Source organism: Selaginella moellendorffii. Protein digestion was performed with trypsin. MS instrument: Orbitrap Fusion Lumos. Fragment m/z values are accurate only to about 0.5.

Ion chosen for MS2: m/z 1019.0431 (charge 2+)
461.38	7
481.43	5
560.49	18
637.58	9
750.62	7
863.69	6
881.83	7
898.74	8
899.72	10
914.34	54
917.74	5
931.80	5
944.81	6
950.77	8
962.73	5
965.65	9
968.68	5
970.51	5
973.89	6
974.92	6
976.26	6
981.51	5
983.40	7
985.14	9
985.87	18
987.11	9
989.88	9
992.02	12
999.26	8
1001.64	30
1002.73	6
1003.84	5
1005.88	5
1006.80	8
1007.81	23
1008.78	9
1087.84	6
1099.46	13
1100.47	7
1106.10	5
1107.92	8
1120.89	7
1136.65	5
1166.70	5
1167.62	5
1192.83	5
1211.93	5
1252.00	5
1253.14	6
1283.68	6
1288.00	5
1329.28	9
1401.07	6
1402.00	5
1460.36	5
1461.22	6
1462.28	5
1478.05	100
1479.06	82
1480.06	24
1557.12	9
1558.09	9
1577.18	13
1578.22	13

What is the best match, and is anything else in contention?
SM[Oxidation]IIVPEMIGSIIGVYNGK
Confidence: almost certain
Other possibilities: -

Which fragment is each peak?
b4 461.38
y4 481.43
b5 560.49
y6 637.58
y7 750.62
y8 863.69
b8-H2O 899.72
b8 917.74
y9 950.77
y10 1007.81
y10 M+1 1008.78
b10 1087.84
y11 1120.89
y12 1252.00
b12 1288.00
b13 1401.07
b13 M+1 1402.00
y14 1478.05
y14 M+1 1479.06
b15 1557.12
b15 M+1 1558.09
y15 1577.18
y15 M+1 1578.22

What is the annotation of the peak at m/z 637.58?
The signal at m/z 637.58 corresponds to y6, namely the last 6 residues (GVYNGK), charge 1+.

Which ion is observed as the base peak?
At m/z 1478.05: y14, corresponding to the last 14 residues (PEMIGSIIGVYNGK), charge 1+.

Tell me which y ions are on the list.
y4, y6, y7, y8, y9, y10, y11, y12, y14 and y15.